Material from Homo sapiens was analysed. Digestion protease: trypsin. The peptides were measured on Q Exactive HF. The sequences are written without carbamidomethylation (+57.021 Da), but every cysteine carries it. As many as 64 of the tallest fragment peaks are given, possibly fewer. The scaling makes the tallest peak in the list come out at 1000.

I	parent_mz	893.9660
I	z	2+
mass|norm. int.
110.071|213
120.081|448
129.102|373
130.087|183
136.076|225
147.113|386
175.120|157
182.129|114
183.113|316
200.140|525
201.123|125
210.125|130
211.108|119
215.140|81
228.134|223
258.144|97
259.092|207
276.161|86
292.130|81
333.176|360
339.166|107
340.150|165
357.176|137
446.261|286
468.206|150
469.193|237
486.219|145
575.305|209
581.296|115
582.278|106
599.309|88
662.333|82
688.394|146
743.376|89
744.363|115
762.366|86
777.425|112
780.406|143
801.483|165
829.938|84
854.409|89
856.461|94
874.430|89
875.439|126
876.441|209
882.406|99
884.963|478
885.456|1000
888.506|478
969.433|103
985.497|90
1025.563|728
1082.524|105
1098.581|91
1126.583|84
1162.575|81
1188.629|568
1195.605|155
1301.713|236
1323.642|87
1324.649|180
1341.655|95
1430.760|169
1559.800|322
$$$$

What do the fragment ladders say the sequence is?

In neutral form, the 2+ precursor at m/z 893.9660 has a mass of 1785.917 Da.

Stepping through the y ions from the C-terminus, beginning from water plus a proton (19.018):
y1 147.113: +128.095 = K
y2 276.161: +129.048 = E
y3 333.176: +57.015 = G
y4 446.261: +113.085 = L/I
y5 575.305: +129.044 = E
y6 688.394: +113.089 = L/I
y7 801.483: +113.089 = L/I
y8 888.506: +87.023 = S
y9 1025.563: +137.057 = H
y10 1188.629: +163.066 = Y
y11 1301.713: +113.084 = L/I
y12 1430.760: +129.047 = E
y13 1559.800: +129.040 = E
Whole peptide (MH+) minus the last y ion: 227.12 = tentatively A + R, or L/I + N, or Q + V, order unknown

In the b series, reading runs from the N-terminus and begins at a proton (1.007):
b2 228.134: +227.127 = tentatively A + R, or L/I + N, or Q + V, order unknown
b3 357.176: +129.042 = E
b4 486.219: +129.043 = E
b5 599.309: +113.090 = L/I
b6 762.366: +163.057 = Y
b 1341.655: +579.289 = a stretch of undetermined residues

Putting the steps together: {227.127}EELYHSLLELGEK. This is not a full sequence. L = Leu or Ile.

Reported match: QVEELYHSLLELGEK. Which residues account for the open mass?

227.127: QV, 227.127 by calculation
Whole peptide: calculated 1785.915 Da, measured 1785.917.

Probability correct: 0.99
Annotated peaks: imm(H) 110.071, y1-H2O 129.102, y1-NH3 130.087, imm(Y) 136.076, y1 147.113, int SL-H2O 183.113, a2 200.140, int SL 201.123, b2-H2O 210.125, b2-NH3 211.108, b2 228.134, y2-H2O 258.144, int EE 259.092, y2 276.161, y3 333.176, b3-H2O 339.166, b3-NH3 340.150, b3 357.176, y4 446.261, b4-H2O 468.206, b4-NH3 469.193, b4 486.219, y5 575.305, b5-H2O 581.296, b5-NH3 582.278, b5 599.309, b11-H2O^2 662.333, y6 688.394, b6-H2O 744.363, b6 762.366, y13^2 780.406, y7 801.483, y14^2 829.938, b7-NH3 882.406, precursor-H2O^2 884.963, precursor-NH3^2 885.456, y8 888.506, b8-NH3 969.433, y9 1025.563, b9-NH3 1082.524, y10 1188.629, b10-NH3 1195.605, y11 1301.713, b11-H2O 1323.642, b11-NH3 1324.649, b11 1341.655, y12 1430.760, y13 1559.800